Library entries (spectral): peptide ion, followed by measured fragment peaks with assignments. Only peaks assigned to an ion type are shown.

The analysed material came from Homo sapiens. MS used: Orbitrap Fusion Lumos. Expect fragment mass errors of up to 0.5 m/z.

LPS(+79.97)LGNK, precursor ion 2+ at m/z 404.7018
productMz=129.16 | relInt=42 | ann=y1-18
productMz=147.10 | relInt=28 | ann=y1
productMz=183.21 | relInt=17 | ann=a2
productMz=211.14 | relInt=14 | ann=b2
productMz=243.20 | relInt=10 | ann=y2-18
productMz=318.17 | relInt=15 | ann=y3
productMz=348.30 | relInt=100 | ann=y6^2+
productMz=431.28 | relInt=10 | ann=y4
productMz=500.30 | relInt=29 | ann=y5-98
productMz=597.34 | relInt=61 | ann=y6-98
productMz=598.30 | relInt=33 | ann=y5
Chance of being right: 99%